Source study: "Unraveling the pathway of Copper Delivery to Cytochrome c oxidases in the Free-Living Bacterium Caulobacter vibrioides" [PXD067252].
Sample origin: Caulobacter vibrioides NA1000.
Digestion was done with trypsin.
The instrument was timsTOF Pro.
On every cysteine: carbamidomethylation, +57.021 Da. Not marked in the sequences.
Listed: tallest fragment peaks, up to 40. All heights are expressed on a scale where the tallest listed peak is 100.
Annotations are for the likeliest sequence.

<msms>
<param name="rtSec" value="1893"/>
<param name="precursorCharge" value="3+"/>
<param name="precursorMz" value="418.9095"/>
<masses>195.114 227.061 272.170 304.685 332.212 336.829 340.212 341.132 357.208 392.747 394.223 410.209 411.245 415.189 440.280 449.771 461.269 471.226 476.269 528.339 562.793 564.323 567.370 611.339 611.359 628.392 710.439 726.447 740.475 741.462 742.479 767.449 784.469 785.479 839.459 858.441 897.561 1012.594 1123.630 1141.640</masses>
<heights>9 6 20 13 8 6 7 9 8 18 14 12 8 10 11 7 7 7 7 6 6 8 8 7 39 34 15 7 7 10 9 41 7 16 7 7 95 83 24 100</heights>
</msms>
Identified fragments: 272.170: y2; 392.747: y7 2+; 411.245: y3-NH3; 440.280: y8-H2O 2+; 611.359: y5-NH3; 628.392: y5; 710.439: y6-NH3; 767.449: y7-NH3; 784.469: y7; 897.561: y8; 1012.594: y9; 1123.630: y10-H2O; 1141.640: y10
First choice: LEDLGVSLRPR (prob. 99%)
Molecular formula: C54H95N17O17
Monoisotopic mass: 1253.7092 Da
Error: -2.0 ppm
Bond coverage: 6 of 10
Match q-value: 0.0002
Protein: NAD(FAD)-utilizing dehydrogenase (CCNA_00674, A0A0H3C4C5)
Location: 136-146
Species: Caulobacter vibrioides
Observed mass: 1253.707 Da
Residues whose order the peaks leave open: G5-V6, S7-R9, P10-R11